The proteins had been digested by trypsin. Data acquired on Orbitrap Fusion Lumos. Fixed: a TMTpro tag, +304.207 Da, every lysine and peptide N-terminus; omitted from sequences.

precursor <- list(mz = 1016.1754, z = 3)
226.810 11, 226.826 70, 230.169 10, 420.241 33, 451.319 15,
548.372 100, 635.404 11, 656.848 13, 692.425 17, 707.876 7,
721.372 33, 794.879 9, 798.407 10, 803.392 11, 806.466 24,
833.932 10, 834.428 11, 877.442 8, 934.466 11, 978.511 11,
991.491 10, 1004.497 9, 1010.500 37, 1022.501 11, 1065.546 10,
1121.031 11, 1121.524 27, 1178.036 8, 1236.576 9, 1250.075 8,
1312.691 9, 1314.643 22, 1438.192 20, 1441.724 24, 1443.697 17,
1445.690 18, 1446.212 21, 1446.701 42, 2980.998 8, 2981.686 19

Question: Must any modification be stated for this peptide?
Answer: None to report.

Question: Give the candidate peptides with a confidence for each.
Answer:
#1 DVRPPAGWEEPGASNNSGDNGSPK (0.99)

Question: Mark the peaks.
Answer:
  451.32 y1
  548.37 y2
  635.40 y3
  692.43 y4
  806.47 y5
  978.51 y7
  1065.55 y8
  803.39 y14^2+
  420.24 b1
  1312.69 b9
  656.85 b9^2+
  1441.72 b10
  721.37 b10^2+
  798.41 b12^2+
  833.93 b13^2+
  877.44 b14^2+
  934.47 b15^2+
  991.49 b16^2+
  1121.03 b19^2+
  1178.04 b20^2+
  1250.08 b22^2+
  794.88 y14-17^2+
  1010.50 precursor-17^3+
  834.43 b13^2+ iso1
  1121.52 b19^2+ iso1

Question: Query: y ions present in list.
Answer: y1, y2, y3, y4, y5, y7, y8 and y14.

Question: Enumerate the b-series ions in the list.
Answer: b1, b9, b10, b12, b13, b14, b15, b16, b19, b20 and b22.

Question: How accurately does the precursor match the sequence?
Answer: Calculated m/z 1016.1752 implies an error of +0.2 ppm.